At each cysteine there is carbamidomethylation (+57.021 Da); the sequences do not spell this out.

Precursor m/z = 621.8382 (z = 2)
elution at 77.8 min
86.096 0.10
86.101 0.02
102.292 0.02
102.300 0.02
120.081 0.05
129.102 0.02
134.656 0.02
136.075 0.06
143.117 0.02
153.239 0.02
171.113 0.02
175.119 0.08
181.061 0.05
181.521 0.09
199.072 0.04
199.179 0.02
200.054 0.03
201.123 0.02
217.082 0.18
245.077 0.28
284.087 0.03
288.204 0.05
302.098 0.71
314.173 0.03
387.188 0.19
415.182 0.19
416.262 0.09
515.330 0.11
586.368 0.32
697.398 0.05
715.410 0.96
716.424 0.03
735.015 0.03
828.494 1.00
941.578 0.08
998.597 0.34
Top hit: DEGLIEAVQLR
Conf.: very high, 99%
Other candidates: none
Modified residues: none | Calculated mass: 1241.6616 Da | Error: +0.2 ppm | Intensity explained: 90% | Bond coverage: 9 of 10 | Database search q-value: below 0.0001 | From protein: Rhoptry neck protein 2 (RON2, B6KV60)
Annotation:
86.096: imm L/I
143.117: internal-GL-CO
171.113: internal-GL
175.119: y1
217.082: a2
245.077: b2
284.087: b3-H2O
288.204: y2
302.098: b3
314.173: internal-IEA
387.188: a4
415.182: b4
416.262: y3
515.330: y4
586.368: y5
697.398: y6-H2O
715.410: y6
828.494: y7
941.578: y8
998.597: y9

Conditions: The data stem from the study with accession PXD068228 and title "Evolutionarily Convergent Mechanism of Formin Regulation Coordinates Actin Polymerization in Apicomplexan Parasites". The sample was sourced from Toxoplasma gondii ME49. Experimental condition: strain: ME49; extract: in-gel tryptic digest. The proteins were cleaved with trypsin. Mass spectrometer: Orbitrap Eclipse.